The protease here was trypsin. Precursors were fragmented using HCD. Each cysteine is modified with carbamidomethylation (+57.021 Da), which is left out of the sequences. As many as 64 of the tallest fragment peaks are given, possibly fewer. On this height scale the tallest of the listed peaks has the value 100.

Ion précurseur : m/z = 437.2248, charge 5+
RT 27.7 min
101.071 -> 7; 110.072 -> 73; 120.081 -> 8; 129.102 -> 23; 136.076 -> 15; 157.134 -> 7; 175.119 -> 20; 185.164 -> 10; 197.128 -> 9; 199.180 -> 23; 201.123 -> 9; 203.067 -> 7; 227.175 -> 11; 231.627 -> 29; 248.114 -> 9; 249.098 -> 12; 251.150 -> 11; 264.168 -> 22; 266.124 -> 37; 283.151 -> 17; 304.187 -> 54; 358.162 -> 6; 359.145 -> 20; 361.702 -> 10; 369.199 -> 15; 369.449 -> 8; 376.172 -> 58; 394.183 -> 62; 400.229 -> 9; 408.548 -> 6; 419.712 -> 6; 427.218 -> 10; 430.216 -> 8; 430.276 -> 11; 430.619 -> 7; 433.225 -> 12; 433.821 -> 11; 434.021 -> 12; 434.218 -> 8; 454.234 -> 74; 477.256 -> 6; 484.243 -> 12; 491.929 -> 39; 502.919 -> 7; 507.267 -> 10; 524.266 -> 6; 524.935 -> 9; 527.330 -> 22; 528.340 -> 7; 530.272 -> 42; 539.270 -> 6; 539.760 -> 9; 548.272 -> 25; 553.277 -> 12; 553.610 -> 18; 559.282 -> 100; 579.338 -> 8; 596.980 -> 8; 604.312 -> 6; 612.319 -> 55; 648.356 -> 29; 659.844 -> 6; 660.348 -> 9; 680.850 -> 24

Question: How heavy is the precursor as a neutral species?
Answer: Using (m/z − 1.00728) × 5, the mass is 2181.088 Da.

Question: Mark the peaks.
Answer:
101.071 → immonium Q
110.072 → immonium H
136.076 → immonium Y
175.119 → y1
201.123 → LS internal
203.067 → SD internal
248.114 → b2-18
249.098 → b2-17
251.150 → LH internal
266.124 → b2
304.187 → y4^2
361.702 → y5^2
376.172 → b3-18
394.183 → b3
408.548 → y9^3
427.218 → y6^2
433.821 → p-17^5
434.021 → p-17^5 M+1
434.218 → p-17^5 M+2
454.234 → y10^3
477.256 → y3-17
484.243 → y7^2
491.929 → y11^3
507.267 → b4
530.272 → y12^3
539.270 → y8-18^2
539.760 → y8-17^2
548.272 → y8^2
559.282 → y13^3
596.980 → y14^3
612.319 → y9^2
680.850 → y10^2

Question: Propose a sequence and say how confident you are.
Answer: HQQLSDLHKQNMDIYRR 99%

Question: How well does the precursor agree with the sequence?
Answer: The theoretical m/z is 437.2245, which gives an error of +0.7 ppm.